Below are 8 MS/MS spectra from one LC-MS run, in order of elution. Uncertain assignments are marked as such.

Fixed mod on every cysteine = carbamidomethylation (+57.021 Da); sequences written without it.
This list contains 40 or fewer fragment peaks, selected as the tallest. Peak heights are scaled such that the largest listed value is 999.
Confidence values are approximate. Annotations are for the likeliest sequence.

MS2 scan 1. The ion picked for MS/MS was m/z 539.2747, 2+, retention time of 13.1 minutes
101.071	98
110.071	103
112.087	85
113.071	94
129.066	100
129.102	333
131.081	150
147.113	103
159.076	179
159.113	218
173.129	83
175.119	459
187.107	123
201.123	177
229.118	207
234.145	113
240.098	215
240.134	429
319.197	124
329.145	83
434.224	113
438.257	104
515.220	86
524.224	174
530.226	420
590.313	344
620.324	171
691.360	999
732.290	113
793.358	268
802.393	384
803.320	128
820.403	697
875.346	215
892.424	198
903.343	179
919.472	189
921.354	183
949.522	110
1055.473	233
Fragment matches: y1+ at 147.113, y3+ at 319.197, y4+ at 434.224, y6+ at 590.313, b2+ at 129.066, y1-H2O+ at 129.102, y2-NH3+ at 201.123, a2+ at 101.071
Plausible peptides:
#1 GAVQMGVDTAK isolated at M+1 (85%)
#2 something unlisted (15%)

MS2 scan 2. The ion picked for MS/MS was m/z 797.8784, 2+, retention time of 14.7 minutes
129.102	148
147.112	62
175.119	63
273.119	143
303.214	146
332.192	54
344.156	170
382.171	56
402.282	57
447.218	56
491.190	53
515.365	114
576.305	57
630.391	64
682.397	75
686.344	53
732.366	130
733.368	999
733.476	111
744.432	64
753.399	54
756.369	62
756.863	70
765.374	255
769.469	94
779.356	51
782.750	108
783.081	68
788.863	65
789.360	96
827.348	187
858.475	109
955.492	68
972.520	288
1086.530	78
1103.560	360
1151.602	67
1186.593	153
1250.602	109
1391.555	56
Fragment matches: y1+ at 147.112, y2+ at 303.214, y3+ at 402.282, y4+ at 515.365, y5+ at 630.391, y6+ at 744.432, y7+ at 858.475, y8+ at 972.520, y9+ at 1103.560, y10+ at 1250.602, b3+ at 273.119, b4+ at 344.156, b5+ at 491.190, y1-H2O+ at 129.102, y8-NH3+ at 955.492, y9-NH3+ at 1086.530, y10-CH4SO+ at 1186.593, prec-CH4SO++ at 765.374, prec-NH3++ at 788.863, prec-NH3++ M+1 at 789.360
Plausible peptides:
#1 ASNAM(ox)MNNNDLVRK isolated at M+1 (99%)

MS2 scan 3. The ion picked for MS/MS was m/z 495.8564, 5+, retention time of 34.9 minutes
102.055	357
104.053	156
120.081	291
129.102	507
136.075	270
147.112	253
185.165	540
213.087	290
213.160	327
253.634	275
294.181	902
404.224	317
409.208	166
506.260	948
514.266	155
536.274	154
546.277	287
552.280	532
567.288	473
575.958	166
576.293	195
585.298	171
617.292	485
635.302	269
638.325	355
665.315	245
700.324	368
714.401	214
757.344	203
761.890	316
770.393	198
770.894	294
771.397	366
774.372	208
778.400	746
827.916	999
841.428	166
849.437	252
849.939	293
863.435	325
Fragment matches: y1+ at 147.112, y2+ at 294.181, y3+ at 409.208, y4+ at 506.260, y4++ at 253.634, y5+ at 635.302, b5+ at 585.298, b6+ at 700.324, b7+ at 757.344, b14++ at 770.894, b14+++ at 514.266, b15++ at 827.916, b15+++ at 552.280, b16++ at 863.435, b16+++ at 575.958, y1-H2O+ at 129.102, y5-H2O+ at 617.292, b5-H2O+ at 567.288, b14-H2O++ at 761.890, PD internal at 213.087, immonium E at 102.055, immonium F at 120.081, b16+++ M+1 at 576.293, b14++ M+1 at 771.397
Plausible peptides:
#1 RIAEDDGKPRPAFSNALEPDFK isolated at M+2 (99%)

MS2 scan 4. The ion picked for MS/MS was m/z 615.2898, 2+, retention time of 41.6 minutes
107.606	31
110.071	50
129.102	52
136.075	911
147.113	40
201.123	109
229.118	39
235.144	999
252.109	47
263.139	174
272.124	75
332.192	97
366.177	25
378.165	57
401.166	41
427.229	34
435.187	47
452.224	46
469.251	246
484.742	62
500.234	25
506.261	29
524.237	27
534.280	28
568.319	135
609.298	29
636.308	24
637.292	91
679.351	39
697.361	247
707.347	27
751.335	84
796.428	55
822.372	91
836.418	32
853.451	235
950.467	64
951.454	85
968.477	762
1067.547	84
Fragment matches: none made
Plausible peptides: no reliable match

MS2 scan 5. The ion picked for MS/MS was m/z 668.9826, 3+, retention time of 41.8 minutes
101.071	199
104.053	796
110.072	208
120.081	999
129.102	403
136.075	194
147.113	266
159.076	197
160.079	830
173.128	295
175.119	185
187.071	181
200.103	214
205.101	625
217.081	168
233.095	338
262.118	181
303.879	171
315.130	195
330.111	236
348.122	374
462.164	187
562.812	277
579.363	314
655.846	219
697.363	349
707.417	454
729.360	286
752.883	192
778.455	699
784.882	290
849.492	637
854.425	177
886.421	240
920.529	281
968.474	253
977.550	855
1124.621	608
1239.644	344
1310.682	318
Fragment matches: y1+ at 147.113, y4+ at 579.363, y5+ at 707.417, y6+ at 778.455, y7+ at 849.492, y8+ at 920.529, y9+ at 977.550, y10+ at 1124.621, y10++ at 562.812, y11+ at 1239.644, y12+ at 1310.682, y12++ at 655.846, y13++ at 729.360, y16++ at 886.421, b2+ at 233.095, b3+ at 348.122, y1-H2O+ at 129.102, y13-CH4SO++ at 697.363, y14-NH3++ at 784.882, y16-CH4SO++ at 854.425, b3-H2O+ at 330.111, a2+ at 205.101, DA-CO internal at 159.076, DA internal at 187.071, AQ internal at 200.103, TD internal at 217.081, DAQ internal at 315.130, DAQM(ox) internal at 462.164, immonium Q at 101.071, immonium M at 104.053, immonium F at 120.081, immonium Y at 136.075
Plausible peptides:
#1 MTDAQM(ox)ADFGAAAQYLRK isolated at M+1 (99%)

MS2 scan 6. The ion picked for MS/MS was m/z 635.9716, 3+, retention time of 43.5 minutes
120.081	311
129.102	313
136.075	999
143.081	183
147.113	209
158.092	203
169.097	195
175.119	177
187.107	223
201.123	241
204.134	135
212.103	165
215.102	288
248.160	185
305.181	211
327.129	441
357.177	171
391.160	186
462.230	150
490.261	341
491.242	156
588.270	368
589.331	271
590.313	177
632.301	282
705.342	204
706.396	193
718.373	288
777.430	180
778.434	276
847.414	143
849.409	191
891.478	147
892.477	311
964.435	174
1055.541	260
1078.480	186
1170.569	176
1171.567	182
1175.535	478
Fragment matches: y1+ at 147.113, y2+ at 204.134, y3+ at 305.181, y5+ at 490.261, y6+ at 589.331, y7+ at 718.373, y8+ at 849.409, y9+ at 964.435, y10+ at 1078.480, y11+ at 1175.535, y11++ at 588.270, b2+ at 143.081, b4+ at 357.177, b7+ at 632.301, y1-H2O+ at 129.102, y2-NH3+ at 187.107, PN internal at 212.103, VD internal at 215.102, PND internal at 327.129, DAGF internal at 391.160, immonium F at 120.081
Plausible peptides:
#1 AAVDAGFVPNDMQ(deam)VGQTGK (70%)
#2 AAVDAGFVPNDMQVGQ(deam)TGK (30%)
Same sequence; the site is what is uncertain.

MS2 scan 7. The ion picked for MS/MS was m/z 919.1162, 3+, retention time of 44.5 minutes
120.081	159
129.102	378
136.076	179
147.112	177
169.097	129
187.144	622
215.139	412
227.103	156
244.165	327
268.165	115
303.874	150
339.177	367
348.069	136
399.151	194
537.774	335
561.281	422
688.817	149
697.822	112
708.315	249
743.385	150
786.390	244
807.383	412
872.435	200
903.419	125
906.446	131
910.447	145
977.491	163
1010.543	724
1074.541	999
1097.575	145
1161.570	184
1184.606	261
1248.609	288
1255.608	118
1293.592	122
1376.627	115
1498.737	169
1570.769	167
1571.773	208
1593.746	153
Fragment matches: y5+ at 561.281, y6+ at 708.315, y7+ at 807.383, y8+ at 906.446, y9+ at 977.491, y10+ at 1074.541, y10++ at 537.774, y11+ at 1161.570, y12+ at 1248.609, b2+ at 215.139, b11+ at 1293.592, b12++ at 697.822, y7-CH4SO+ at 743.385, y10-CH4SO+ at 1010.543, y11-CH4SO+ at 1097.575, y12-CH4SO+ at 1184.606, b12-H2O+ at 1376.627, b12-H2O++ at 688.817, a2+ at 187.144, PA internal at 169.097, PAV internal at 268.165
Plausible peptides:
#1 TITSQW(kyn)KEEDATLSSPAVVM(ox)PTMGR (35%)
#2 something unlisted (65%)

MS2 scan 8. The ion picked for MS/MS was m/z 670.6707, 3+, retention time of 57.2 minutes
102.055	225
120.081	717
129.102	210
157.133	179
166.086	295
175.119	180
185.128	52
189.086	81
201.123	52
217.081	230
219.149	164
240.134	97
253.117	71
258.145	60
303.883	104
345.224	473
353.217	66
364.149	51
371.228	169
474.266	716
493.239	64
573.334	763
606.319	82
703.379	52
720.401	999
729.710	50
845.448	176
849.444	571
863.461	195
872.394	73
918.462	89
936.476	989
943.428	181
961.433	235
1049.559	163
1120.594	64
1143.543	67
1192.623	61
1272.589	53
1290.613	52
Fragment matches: y1+ at 175.119, y3+ at 345.224, y4+ at 474.266, y5+ at 573.334, y6+ at 720.401, y7+ at 849.444, y8+ at 936.476, y9+ at 1049.559, y10+ at 1120.594, b2+ at 258.145, b3+ at 371.228, b9+ at 961.433, y6-NH3+ at 703.379, b2-H2O+ at 240.134, b3-H2O+ at 353.217, b8-H2O+ at 872.394, b9-H3PO4+ at 863.461, b9-H2O+ at 943.428, b11-H2O+ at 1143.543, b12-H3PO4+ at 1192.623, b12-H2O+ at 1272.589, a1+ at 102.055, AL-CO internal at 157.133, AL internal at 185.128, SE-CO internal at 189.086, LS internal at 201.123, SE internal at 217.081, SEF internal at 364.149, immonium F at 120.081
Plausible peptides:
#1 EKLPS(ph)PSAALSEFVEGLR (85%)
#2 EKLPSPS(ph)AALSEFVEGLR (10%)
Same sequence; the site is what is uncertain.

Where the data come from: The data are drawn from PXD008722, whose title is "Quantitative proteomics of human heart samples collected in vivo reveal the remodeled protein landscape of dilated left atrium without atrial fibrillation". Taxon: Homo sapiens. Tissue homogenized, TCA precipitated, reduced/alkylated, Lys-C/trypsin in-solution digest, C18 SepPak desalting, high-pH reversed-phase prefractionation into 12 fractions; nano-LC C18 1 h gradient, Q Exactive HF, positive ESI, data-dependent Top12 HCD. Sample details: material: right atrium biopsy; clinical group: mitral valve regurgitation; fraction: 9. Cleavage enzyme: trypsin. Fragmentation was done with HCD.